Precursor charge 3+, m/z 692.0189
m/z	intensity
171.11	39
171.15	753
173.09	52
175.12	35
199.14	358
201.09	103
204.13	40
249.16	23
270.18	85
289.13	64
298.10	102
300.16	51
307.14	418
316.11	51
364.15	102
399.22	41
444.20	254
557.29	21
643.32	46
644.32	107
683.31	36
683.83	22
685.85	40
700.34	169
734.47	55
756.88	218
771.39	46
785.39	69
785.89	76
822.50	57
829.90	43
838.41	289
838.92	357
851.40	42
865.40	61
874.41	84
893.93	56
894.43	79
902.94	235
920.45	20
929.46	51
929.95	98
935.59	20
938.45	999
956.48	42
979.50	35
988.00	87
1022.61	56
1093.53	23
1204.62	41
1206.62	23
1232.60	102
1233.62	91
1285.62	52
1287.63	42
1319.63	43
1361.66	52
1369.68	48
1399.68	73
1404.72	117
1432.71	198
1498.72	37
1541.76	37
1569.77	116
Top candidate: VVAEYLNGAVREESIHC[Carbamidomethyl]K
Match probability: 99%
Other contenders: none close
PTMs: carbamidomethylation on C17
Theoretical neutral mass: 2073.0313 Da
Error: +1.7 ppm
Matched intensity: 74%
Organism: Homo sapiens
Stretches of unproven order: G8-E13, C17-K18
Peaks accounted for:
171.11	39	VA internal
171.15	753	a2
173.09	52	AE-CO internal
175.12	35	?
199.14	358	b2
201.09	103	AE internal
204.13	40	?
249.16	23	?
270.18	85	b3
289.13	64	y2-H2O
298.10	102	HC[Carbamidomethyl] internal
300.16	51	VAE internal
307.14	418	y2
316.11	51	?
364.15	102	AEY internal
399.22	41	b4
444.20	254	y3
557.29	21	y4
643.32	46	y11++
644.32	107	y5
683.31	36	?
683.83	22	?
685.85	40	?
700.34	169	y12++
734.47	55	?
756.88	218	y13++
771.39	46	?
785.39	69	?
785.89	76	?
822.50	57	?
829.90	43	y14-NH3++
838.41	289	y14++
838.92	357	y14++ isotope
851.40	42	?
865.40	61	?
874.41	84	?
893.93	56	y15-H2O++
894.43	79	y15-H2O++ isotope
902.94	235	y15++
920.45	20	?
929.46	51	y16-H2O++
929.95	98	y16-H2O++ isotope
935.59	20	?
938.45	999	y16++
956.48	42	?
979.50	35	?
988.00	87	y17++
1022.61	56	?
1093.53	23	?
1204.62	41	?
1206.62	23	?
1232.60	102	?
1233.62	91	?
1285.62	52	y11
1287.63	42	?
1319.63	43	?
1361.66	52	?
1369.68	48	?
1399.68	73	y12
1404.72	117	?
1432.71	198	?
1498.72	37	?
1541.76	37	?
1569.77	116	?

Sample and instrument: Source species: Homo sapiens. Digested with trypsin. Fragmentation: HCD; instrument: Q Exactive HF.